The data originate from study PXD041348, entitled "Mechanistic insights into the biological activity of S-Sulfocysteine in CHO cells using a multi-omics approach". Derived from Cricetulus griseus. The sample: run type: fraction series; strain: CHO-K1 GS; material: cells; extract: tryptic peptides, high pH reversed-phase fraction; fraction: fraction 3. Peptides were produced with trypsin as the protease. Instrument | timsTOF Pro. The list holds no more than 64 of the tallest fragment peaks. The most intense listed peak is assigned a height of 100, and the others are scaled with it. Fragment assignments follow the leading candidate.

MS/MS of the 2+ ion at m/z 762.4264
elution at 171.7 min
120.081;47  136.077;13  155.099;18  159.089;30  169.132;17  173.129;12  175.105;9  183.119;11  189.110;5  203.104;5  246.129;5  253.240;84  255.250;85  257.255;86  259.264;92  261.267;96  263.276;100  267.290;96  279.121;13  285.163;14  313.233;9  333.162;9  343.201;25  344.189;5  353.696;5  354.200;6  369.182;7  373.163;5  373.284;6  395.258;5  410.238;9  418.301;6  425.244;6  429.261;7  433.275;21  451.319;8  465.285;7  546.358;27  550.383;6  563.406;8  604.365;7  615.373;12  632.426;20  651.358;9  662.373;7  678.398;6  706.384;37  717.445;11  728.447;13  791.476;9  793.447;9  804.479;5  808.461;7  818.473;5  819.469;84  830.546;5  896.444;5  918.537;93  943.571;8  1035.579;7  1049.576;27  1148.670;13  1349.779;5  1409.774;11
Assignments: 433.275 is b1, 546.358 is b2, 678.398 is a3, 706.384 is b3, 791.476 is a4, 818.473 is y7, 819.469 is b4, 918.537 is b5, 1049.576 is b6
Putative IDs:
1. [TMTpro]-QIC[Carbamidomethyl]LVMLETL | near certain, 99%
PTMs: a TMTpro tag on the N-terminus and carbamidomethylation on C3
Formula: C61[13C]7H119N13[15N]2O19S2
Error: -2.7 ppm
Cleavages seen: 6 of 9
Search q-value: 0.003
From protein: Poly(rC)-binding protein 1 (Pcbp1, G3HXL1)
Location: 161-170
Residues whose order the peaks leave open: L7-L10